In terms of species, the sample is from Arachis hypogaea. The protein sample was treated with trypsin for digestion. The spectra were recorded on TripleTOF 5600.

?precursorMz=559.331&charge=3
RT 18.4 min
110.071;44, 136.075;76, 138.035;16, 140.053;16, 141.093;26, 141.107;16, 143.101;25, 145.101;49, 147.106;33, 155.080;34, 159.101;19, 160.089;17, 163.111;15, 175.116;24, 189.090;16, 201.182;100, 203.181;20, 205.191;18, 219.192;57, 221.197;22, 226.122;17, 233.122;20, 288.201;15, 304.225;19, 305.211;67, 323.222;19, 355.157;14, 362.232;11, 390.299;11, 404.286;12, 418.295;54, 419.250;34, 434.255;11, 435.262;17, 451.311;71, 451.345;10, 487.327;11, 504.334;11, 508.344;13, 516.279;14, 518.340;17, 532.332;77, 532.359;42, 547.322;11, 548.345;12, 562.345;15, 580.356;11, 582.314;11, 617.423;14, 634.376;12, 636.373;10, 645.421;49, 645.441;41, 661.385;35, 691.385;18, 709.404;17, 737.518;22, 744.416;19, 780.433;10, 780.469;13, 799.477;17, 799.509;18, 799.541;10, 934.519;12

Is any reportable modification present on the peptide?
Yes, the peptide bears an iTRAQ 8-plex tag on the N-terminus and an iTRAQ 8-plex tag on K10.

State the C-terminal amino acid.
Lysine (K).

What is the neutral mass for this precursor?
1674.971 Da, which is the difference m/z − 1.00728 multiplied by 3.

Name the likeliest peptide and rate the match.
(itraq8)-LNLPGPAEEK(itraq8) 0.99

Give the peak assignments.
451.311 (y1), 580.356 (y2), 709.404 (y3), 780.433 (y4), 934.519 (y6), 516.279 (y7++), 418.295 (b1), 532.332 (b2), 645.421 (b3), 799.509 (b5), 562.345 (y2-H2O), 691.385 (y3-H2O), 390.299 (a1), 504.334 (a2), 617.423 (a3), 355.157 (GPAE internal), 305.211 (cleaved tag)